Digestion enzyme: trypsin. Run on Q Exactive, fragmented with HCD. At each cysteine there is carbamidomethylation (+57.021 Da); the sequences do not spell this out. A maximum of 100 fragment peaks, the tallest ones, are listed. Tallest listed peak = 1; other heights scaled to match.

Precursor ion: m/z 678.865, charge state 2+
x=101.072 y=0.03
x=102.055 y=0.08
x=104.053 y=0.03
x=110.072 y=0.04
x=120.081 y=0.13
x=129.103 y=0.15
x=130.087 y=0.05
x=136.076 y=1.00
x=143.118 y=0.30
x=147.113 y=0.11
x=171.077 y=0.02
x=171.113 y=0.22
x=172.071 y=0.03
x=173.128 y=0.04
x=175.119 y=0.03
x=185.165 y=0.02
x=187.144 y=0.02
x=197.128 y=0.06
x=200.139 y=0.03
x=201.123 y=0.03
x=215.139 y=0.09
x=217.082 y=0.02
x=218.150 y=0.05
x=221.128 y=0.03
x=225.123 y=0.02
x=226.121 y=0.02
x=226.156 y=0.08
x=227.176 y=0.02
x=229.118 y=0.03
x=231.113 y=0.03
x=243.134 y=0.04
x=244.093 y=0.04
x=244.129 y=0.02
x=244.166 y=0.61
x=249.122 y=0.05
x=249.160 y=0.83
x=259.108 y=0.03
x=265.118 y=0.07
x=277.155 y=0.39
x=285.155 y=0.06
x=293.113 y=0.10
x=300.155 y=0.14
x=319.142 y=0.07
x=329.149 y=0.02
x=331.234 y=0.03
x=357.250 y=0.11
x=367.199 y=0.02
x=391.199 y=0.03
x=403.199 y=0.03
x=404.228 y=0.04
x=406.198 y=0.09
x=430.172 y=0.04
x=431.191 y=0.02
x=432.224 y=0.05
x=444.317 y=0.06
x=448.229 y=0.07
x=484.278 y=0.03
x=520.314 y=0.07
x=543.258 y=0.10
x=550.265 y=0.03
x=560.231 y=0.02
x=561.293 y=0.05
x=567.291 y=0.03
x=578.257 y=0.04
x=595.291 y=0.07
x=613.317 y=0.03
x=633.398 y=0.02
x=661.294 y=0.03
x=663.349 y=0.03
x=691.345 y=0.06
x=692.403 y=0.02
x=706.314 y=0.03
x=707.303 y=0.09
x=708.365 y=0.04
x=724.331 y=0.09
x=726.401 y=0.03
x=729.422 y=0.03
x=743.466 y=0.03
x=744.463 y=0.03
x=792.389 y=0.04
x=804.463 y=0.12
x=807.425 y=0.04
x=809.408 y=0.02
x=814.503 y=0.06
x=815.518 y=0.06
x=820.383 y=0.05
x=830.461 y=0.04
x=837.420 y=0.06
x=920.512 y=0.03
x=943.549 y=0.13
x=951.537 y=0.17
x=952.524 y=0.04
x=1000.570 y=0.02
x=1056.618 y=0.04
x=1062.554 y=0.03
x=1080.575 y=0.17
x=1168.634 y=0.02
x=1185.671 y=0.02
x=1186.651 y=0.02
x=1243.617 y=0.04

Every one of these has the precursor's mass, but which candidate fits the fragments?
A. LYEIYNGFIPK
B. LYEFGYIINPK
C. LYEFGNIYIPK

C, which is LYEFGNIYIPK.

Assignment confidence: 99%
Identified fragments: 102.055 (immonium E), 120.081 (immonium F), 129.103 (y1-H2O), 130.087 (y1-NH3), 136.076 (immonium Y), 147.113 (y1), 172.071 (internal GN), 226.156 (y2-H2O), 244.166 (y2), 249.160 (a2), 265.118 (internal YE-CO), 277.155 (b2), 285.155 (internal GNI), 293.113 (internal YE), 319.142 (internal FGN), 357.250 (y3), 391.199 (internal NIY), 406.198 (b3), 432.224 (internal FGNI), 520.314 (y4), 613.317 (y10-H2O++), 633.398 (y5), 706.314 (b6-H2O), 707.303 (b6-NH3), 724.331 (b6), 804.463 (y7), 820.383 (b7-NH3), 837.420 (b7), 951.537 (y8), 1062.554 (y9-H2O), 1080.575 (y9)
Likely also present: AVEIEADAILLAK [z=2] - 171.113 (b2), 218.150 (y2), 300.155 (b3), 331.234 (y3), 444.317 (y4), 743.466 (y7), 814.503 (y8), 943.549 (y9), 1185.671 (y11)